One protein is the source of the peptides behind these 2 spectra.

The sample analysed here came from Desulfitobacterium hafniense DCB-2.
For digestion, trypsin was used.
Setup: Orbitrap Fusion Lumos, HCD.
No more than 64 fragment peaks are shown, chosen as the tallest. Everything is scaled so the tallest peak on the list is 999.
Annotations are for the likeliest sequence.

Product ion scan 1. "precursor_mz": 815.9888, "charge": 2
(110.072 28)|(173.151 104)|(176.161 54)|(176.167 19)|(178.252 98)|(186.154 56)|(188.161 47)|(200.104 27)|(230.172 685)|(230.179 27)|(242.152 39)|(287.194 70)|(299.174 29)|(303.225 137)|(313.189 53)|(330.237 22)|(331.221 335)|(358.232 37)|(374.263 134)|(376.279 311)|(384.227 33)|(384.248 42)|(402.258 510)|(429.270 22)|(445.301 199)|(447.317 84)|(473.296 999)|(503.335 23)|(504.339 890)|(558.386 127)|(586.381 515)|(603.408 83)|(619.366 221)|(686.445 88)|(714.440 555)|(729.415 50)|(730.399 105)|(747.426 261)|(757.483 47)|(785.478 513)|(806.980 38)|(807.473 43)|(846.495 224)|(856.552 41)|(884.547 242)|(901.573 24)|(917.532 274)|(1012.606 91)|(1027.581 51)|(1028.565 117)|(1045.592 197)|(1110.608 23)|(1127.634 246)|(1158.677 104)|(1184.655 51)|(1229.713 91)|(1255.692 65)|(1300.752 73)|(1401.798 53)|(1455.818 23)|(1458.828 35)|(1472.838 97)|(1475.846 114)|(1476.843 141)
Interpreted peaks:
376.279,y1 +K[TMT6plex]
447.317,y2 +A
504.339,y3 +G
619.366,y4 +D
747.426,y5 +Q
846.495,y6 +V
917.532,y7 +A
1045.592,y8 +Q
1158.677,y9 +I
1229.713,y10 +A
1300.752,y11 +A
331.221,b1 +[TMT6plex]-T
402.258,b2 +A
473.296,b3 +A
586.381,b4 +I
714.440,b5 +Q
785.478,b6 +A
884.547,b7 +V
1012.606,b8 +Q
1127.634,b9 +D
1184.655,b10 +G
1255.692,b11 +A
729.415,y5-H2O
730.399,y5-NH3
1027.581,y8-H2O
1028.565,y8-NH3
384.248,b2-H2O
1110.608,b9-NH3
303.225,a1
374.263,a2
445.301,a3
558.386,a4
686.445,a5
757.483,a6
856.552,a7
806.980,precursor-H2O++
807.473,precursor-NH3++
200.104,int. QA
242.152,int. IQ
299.174,int. QAV
313.189,int. AIQ
384.227,int. AAIQ
230.172,cleaved tag
Proposed sequence: [TMT6plex]-TAAIQAVQDGAK[TMT6plex], 99%

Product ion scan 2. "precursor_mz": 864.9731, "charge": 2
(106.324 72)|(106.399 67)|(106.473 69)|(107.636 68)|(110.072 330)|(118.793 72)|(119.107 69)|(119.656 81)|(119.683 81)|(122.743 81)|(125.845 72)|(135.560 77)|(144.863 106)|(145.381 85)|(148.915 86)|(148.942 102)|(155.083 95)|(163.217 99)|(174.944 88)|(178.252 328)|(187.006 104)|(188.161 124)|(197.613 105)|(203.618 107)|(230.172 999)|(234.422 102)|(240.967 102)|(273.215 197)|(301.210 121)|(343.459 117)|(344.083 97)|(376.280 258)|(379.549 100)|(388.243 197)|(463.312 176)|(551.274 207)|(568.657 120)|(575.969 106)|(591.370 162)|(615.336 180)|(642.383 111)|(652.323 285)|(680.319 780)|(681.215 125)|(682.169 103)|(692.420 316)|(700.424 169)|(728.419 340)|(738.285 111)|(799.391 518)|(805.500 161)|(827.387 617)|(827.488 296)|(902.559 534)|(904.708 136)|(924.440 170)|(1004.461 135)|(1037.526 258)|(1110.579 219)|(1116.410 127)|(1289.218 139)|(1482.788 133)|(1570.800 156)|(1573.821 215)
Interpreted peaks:
376.280,y1 +K[TMT6plex]
463.312,y2 +S
591.370,y3 +Q
692.420,y4 +T
805.500,y5 +L
902.559,y6 +P
301.210,b1 +[TMT6plex]-A
388.243,b2 +S
551.274,b3 +M[Dioxidation]
680.319,b4 +E
827.387,b5 +F
924.440,b6 +P
1037.526,b7 +L
273.215,a1
652.323,a4
799.391,a5
230.172,cleaved tag
Proposed sequence: [TMT6plex]-ASM[Dioxidation]EFPLTQSK[TMT6plex], 90%

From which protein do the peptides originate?
Urocanate reductase (Dhaf_4309, B8FUP4).

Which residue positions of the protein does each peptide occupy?
TAAIQAVQDGAK (56-67), ASMEFPLTQSK (399-409).

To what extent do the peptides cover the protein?
Sequence coverage: 23/598 residues, 4%.